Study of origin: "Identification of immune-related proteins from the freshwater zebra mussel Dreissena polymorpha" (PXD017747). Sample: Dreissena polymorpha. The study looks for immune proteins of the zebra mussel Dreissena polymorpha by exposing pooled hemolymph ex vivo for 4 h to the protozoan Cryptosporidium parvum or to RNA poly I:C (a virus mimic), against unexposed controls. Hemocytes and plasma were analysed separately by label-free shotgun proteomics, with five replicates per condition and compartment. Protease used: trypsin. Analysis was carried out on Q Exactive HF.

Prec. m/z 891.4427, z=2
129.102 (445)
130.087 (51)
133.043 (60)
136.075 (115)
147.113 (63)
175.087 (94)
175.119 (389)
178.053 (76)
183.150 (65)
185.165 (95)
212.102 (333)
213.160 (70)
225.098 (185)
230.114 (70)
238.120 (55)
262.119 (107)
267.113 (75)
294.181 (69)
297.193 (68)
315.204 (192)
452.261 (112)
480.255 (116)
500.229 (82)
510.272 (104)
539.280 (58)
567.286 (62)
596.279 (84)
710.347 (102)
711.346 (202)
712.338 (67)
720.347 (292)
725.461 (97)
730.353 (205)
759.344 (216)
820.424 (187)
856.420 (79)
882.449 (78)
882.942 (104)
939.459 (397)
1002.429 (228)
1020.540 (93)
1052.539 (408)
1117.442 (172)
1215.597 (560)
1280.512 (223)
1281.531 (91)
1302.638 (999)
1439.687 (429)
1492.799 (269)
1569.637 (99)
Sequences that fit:
#1 ATGIHSYLTQAESFTR	99%
PTMs: none
Formula: C78H120N22O26
Monoisotopic mass: 1780.8744 Da
Precursor mass error: -2.0 ppm
Explained intensity: 60%
Neutral mass: 1780.871 Da
Residues whose order the peaks leave open: A1-G3, T9-Q10, A11-E12, S13-T15
What each peak is: imm Y at 136.075, y1 at 175.119, b3-H2O at 212.102, internal HS at 225.098, b3 at 230.114, a5 at 452.261, b5 at 480.255, y4 at 510.272, b6 at 567.286, y6 at 710.347, y12-H2O++ at 711.346, b7-H2O at 712.338, y12++ at 720.347, b7 at 730.353, p-H2O++ at 882.449, p-NH3++ at 882.942, y8 at 939.459, y9 at 1052.539, y10 at 1215.597, y11 at 1302.638, y12 at 1439.687